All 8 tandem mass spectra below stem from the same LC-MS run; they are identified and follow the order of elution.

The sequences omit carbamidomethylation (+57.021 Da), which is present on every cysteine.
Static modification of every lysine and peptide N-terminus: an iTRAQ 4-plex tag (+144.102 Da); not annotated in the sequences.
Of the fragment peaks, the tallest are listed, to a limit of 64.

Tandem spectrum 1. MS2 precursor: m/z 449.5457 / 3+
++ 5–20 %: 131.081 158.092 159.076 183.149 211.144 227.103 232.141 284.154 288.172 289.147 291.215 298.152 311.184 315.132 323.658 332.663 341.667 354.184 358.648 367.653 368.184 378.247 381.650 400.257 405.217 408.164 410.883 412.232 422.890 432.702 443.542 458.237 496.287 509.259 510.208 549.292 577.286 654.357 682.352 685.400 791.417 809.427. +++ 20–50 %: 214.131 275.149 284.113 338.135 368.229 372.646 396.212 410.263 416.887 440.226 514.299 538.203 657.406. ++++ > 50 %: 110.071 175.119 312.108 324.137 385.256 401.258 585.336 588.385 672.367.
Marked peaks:
m/z 672.37: y6
m/z 110.07: H immonium
m/z 385.26: y3
m/z 312.11: b1
m/z 585.34: y5
m/z 175.12: y1
m/z 338.14: b4++
m/z 538.20: b3
m/z 514.30: y4
m/z 416.89: precursor-H3PO4+++
m/z 372.65: b5-H2O++
m/z 368.23: y3-NH3
m/z 396.21: y7-H2O++
m/z 440.23: b3-H3PO4
m/z 284.11: a1
m/z 510.21: a3
m/z 405.22: y7++
m/z 381.65: b5++
m/z 496.29: y4-H2O
m/z 289.15: b4-H3PO4++
m/z 332.66: b5-H3PO4++
m/z 183.15: PI-CO internal
m/z 654.36: y6-H2O
m/z 408.16: b6-H2O++
m/z 443.54: precursor-H2O+++
m/z 809.43: y7
m/z 227.10: PE internal
m/z 131.08: SA-CO internal
m/z 211.14: PI internal
m/z 159.08: SA internal
m/z 311.18: b2-H3PO4
m/z 577.29: b4-H3PO4
m/z 158.09: y1-NH3
m/z 509.26: y9-H2O++
m/z 432.70: b7-H3PO4++
m/z 368.18: b6-H3PO4++
m/z 791.42: y7-H2O
Proposed sequence: S[+79.9663]PEHSAEPIR [99%]
Molecular formula: C51[13C]3H88N16[15N]O21P
Calculated mass: 1345.6149 Da
Protein match: Kinase D-interacting substrate of 220 kDa (KIDINS220, Q9ULH0)
Protein positions: 1555-1564

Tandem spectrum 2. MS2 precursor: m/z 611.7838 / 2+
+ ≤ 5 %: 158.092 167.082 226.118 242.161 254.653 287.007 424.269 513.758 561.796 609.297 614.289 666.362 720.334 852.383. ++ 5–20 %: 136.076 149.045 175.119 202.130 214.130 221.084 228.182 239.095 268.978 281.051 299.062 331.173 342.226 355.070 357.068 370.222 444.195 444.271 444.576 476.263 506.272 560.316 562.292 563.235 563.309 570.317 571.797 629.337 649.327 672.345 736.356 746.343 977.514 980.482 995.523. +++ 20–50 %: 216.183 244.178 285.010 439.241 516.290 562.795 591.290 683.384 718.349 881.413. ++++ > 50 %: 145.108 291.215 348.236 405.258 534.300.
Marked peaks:
m/z 145.11: tag ion
m/z 348.24: y2
m/z 534.30: y4
m/z 405.26: y3
m/z 291.22: y1
m/z 516.29: y4-H2O
m/z 881.41: y7-H3PO4
m/z 718.35: y6-H3PO4
m/z 244.18: b1
m/z 562.80: precursor-H3PO4++
m/z 216.18: a1
m/z 591.29: b4-H3PO4
m/z 649.33: y5
m/z 136.08: Y immonium
m/z 476.26: b3-H3PO4
m/z 720.33: b5-H3PO4
Proposed sequence: VYS[+79.9663]DEGGK [99%]
Molecular formula: C44[13C]6H80N11[15N]2O20P
Calculated mass: 1221.5522 Da
Protein match: VPS9 domain-containing protein 1 (VPS9D1, Q9Y2B5)
Protein positions: 114-121

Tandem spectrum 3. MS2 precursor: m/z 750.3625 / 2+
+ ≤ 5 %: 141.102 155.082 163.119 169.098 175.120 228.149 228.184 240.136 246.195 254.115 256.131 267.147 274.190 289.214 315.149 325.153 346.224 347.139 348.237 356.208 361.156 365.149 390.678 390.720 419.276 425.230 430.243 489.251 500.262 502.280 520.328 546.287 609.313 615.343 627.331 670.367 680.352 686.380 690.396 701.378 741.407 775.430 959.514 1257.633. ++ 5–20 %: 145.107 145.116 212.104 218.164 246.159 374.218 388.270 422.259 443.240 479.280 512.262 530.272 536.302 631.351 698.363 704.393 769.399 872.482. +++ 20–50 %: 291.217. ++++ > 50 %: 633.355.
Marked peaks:
m/z 633.36: y5
m/z 291.22: y1
m/z 443.24: b3-H3PO4
m/z 536.30: y4
m/z 246.16: b1
m/z 218.16: a1
m/z 704.39: y6
m/z 479.28: y3
m/z 698.36: b6-H3PO4
m/z 530.27: b4-H3PO4
m/z 422.26: y2
m/z 374.22: b2
m/z 872.48: y8
m/z 212.10: PGG internal
m/z 769.40: b7-H3PO4
m/z 169.10: PA internal
m/z 775.43: y7
m/z 701.38: precursor-H3PO4++
m/z 346.22: a2
m/z 356.21: b2-H2O
m/z 240.14: PAA internal
m/z 155.08: PG internal
m/z 141.10: PA-CO internal
m/z 274.19: y1-NH3
m/z 256.13: SPA internal
m/z 627.33: b5-H3PO4
m/z 959.51: y9
Proposed sequence: TQS[+79.9663]SPAAPGGMK [95%]
Molecular formula: C54[13C]6H103N16[15N]2O22PS
Calculated mass: 1498.7095 Da
Protein match: Histone deacetylase 5 (HDAC5, Q9UQL6)
Protein positions: 659-670

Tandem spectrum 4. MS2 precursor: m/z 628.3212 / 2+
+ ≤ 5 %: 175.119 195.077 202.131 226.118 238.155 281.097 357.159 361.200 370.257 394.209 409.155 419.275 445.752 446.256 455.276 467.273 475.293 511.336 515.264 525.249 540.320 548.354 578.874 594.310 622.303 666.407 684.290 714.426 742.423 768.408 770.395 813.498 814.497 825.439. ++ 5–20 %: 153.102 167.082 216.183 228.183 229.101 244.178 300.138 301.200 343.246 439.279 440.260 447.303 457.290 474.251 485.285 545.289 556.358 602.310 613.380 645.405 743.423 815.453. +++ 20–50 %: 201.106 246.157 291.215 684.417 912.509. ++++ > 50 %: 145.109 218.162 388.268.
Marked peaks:
m/z 218.16: a1
m/z 145.11: tag ion
m/z 388.27: y2
m/z 246.16: b1
m/z 291.22: y1
m/z 684.42: y6-H3PO4
m/z 912.51: y8-H3PO4
m/z 201.11: PM-CO internal
m/z 457.29: y3-H3PO4
m/z 556.36: y4-H3PO4
m/z 613.38: y5-H3PO4
m/z 229.10: PM internal
m/z 474.25: b3
m/z 815.45: y7-H3PO4
m/z 300.14: PMA internal
m/z 602.31: b5
m/z 545.29: b4
m/z 446.26: a3
m/z 370.26: y2-H2O
m/z 357.16: PMAG internal
m/z 770.40: b7-H3PO4
Proposed sequence: TPMAGVS[+79.9663]PK [99%]
Molecular formula: C46[13C]6H91N12[15N]2O17PS
Calculated mass: 1254.6287 Da

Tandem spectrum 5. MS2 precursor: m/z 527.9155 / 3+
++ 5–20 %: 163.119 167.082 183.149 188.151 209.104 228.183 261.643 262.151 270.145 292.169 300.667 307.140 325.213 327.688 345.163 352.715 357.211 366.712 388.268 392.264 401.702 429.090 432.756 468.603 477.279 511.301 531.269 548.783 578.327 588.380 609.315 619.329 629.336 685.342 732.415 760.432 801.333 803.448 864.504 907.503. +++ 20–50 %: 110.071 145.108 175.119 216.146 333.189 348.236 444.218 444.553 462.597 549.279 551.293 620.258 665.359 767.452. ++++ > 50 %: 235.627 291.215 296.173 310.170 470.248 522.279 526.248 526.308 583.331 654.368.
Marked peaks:
m/z 654.37: y6
m/z 470.25: y4
m/z 583.33: y5
m/z 235.63: y4++
m/z 333.19: y3
m/z 145.11: tag ion
m/z 175.12: y1
m/z 620.26: b5-H3PO4
m/z 110.07: H immonium
m/z 767.45: y7
m/z 216.15: b1
m/z 262.15: y2
m/z 327.69: y6++
m/z 292.17: y5++
m/z 188.15: a1
m/z 432.76: y8++
m/z 864.50: y8
Proposed sequence: APS[+79.9663]AS[+79.9663]PLALHASR [99%]
Molecular formula: C59[13C]3H106N19[15N]O24P2
Calculated mass: 1580.7235 Da
Protein match: MICAL-like protein 1 (MICALL1, Q8N3F8)
Protein positions: 482-494

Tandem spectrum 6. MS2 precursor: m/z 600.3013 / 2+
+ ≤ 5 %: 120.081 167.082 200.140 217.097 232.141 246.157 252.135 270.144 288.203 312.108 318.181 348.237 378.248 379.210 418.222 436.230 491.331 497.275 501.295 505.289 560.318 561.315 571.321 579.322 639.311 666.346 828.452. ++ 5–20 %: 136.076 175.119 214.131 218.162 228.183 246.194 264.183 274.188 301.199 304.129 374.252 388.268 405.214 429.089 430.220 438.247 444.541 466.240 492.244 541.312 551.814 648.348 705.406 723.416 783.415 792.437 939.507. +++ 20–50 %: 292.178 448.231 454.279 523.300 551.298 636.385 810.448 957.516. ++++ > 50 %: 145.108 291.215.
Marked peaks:
m/z 291.22: y1
m/z 145.11: tag ion
m/z 523.30: y3-H3PO4
m/z 454.28: y2
m/z 810.45: y6-H3PO4
m/z 636.39: y4-H3PO4
m/z 292.18: b1
m/z 448.23: b3-H2O
m/z 723.42: y5-H3PO4
m/z 264.18: a1
m/z 466.24: b3
m/z 648.35: b5-H3PO4
m/z 438.25: a3
m/z 274.19: y1-NH3
m/z 136.08: Y immonium
m/z 561.32: b4-H2O
m/z 379.21: b2
m/z 120.08: F immonium
m/z 579.32: b4
Proposed sequence: FSSLS[+79.9663]YK [99%]
Molecular formula: C47[13C]6H83N10[15N]2O17P
Calculated mass: 1198.5879 Da
Protein match: Phosphoprotein associated with glycosphingolipid-enriched microdomains 1 (PAG1, Q9NWQ8)
Protein positions: 294-300

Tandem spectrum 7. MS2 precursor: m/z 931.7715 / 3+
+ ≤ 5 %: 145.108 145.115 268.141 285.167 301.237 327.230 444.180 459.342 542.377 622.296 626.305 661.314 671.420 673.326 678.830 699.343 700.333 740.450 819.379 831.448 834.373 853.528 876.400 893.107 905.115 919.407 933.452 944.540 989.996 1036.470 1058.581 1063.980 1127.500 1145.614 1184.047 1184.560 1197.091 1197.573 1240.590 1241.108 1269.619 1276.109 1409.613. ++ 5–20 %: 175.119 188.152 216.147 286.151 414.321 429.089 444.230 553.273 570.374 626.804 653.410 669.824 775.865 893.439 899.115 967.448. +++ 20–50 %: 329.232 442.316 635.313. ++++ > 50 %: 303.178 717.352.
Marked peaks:
m/z 303.18: y2
m/z 717.35: y6
m/z 635.31: y11++
m/z 329.23: b2
m/z 442.32: b3
m/z 570.37: b4
m/z 216.15: b1
m/z 553.27: PPRSD internal
m/z 669.82: y12-H3PO4++
m/z 899.12: precursor-H3PO4+++
m/z 414.32: a3
m/z 286.15: y2-NH3
m/z 175.12: y1
m/z 188.15: a1
m/z 775.87: y14-H3PO4++
m/z 626.80: y11-NH3++
m/z 653.41: b5-H2O
m/z 285.17: y2-H2O
m/z 301.24: a2
m/z 671.42: b5
m/z 699.34: y6-H2O
m/z 831.45: b6
m/z 819.38: y15-H3PO4++
m/z 990.00: b17-H3PO4++
m/z 1269.62: y11
m/z 626.31: y11-H2O++
m/z 876.40: y16-H3PO4++
m/z 944.54: b7
m/z 542.38: a4
m/z 700.33: y6-NH3
m/z 1184.05: y21-H3PO4++
m/z 919.41: y8
m/z 1197.09: b21-H3PO4++
m/z 1240.59: y22-H3PO4++
m/z 1127.50: y20-H3PO4++
m/z 1145.61: b9
m/z 1058.58: b8
Proposed sequence: ALIQTCLNSPDS[+79.9663]PPRSDPTTDQR [99%]
Molecular formula: C109[13C]3H186N34[15N]O44PS
Calculated mass: 2792.2922 Da
Protein match: Serum response factor (SRF, P11831)
Protein positions: 213-235

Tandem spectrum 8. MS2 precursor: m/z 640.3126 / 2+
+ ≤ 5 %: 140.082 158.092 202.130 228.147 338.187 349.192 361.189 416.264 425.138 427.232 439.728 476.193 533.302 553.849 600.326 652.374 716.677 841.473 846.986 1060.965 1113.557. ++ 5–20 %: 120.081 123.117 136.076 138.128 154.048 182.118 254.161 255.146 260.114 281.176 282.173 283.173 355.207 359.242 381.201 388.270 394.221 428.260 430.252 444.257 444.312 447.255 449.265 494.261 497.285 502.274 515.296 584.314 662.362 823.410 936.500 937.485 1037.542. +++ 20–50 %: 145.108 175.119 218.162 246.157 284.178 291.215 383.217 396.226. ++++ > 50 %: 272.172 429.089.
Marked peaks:
m/z 272.17: y2
m/z 175.12: y1
m/z 145.11: tag ion
m/z 246.16: b1
m/z 218.16: a1
m/z 255.15: y2-NH3
m/z 120.08: F immonium
m/z 515.30: b4-H2O
m/z 936.50: y8-H3PO4
m/z 823.41: y7-H3PO4
m/z 428.26: b3-H2O
m/z 662.36: b5-H2O
m/z 359.24: b2
m/z 254.16: y2-H2O
m/z 355.21: y3-H3PO4
m/z 502.27: y4-H3PO4
m/z 158.09: y1-NH3
m/z 533.30: b4
Proposed sequence: TLSSFFT[+79.9663]PR [98%]
Molecular formula: C53[13C]3H87N13[15N]O18P
Calculated mass: 1278.6131 Da
Protein match: DNA ligase 1 (LIG1, P18858)
Protein positions: 227-235

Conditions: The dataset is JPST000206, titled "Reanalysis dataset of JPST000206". The sample originates from Homo sapiens. Enzymatic digestion was performed using trypsin. Note that the instrument was LTQ Orbitrap Velos.